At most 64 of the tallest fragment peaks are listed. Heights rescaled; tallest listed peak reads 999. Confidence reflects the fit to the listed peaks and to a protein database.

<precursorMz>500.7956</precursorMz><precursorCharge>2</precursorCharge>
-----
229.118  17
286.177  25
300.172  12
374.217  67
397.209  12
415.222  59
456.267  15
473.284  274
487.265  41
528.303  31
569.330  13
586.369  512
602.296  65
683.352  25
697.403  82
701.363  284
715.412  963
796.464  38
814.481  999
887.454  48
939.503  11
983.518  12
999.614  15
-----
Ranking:
  SVVEIVQAR [0.99]
Modified residues: none | Formula: C43H77N13O14 | Mass error: +5.3 ppm | Intensity explained: 85% | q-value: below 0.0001 | Precursor neutral mass: 999.577 Da | Order not shown by the fragments: S1-V2, Q7-R9
Fragment ions: int(VE) 229.12, b3 286.18, y3 374.22, b4-H2O 397.21, b4 415.22, y4 473.28, b5 528.30, y5 586.37, y6-H2O 697.40, y6 715.41, y7-H2O 796.46, y7 814.48

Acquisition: The specimen is from Phytophthora nicotianae. Recorded for this sample: material: zoospore flagella membrane fraction; time: zoospore stage; medium: V8 liquid medium, then 2% water agar for 7 days, zoospores released in water; extract: membrane-enriched (Mem-PER), SDS-PAGE gel band in-gel tryptic digest. Cleavage enzyme: trypsin. Instrument = timsTOF Pro.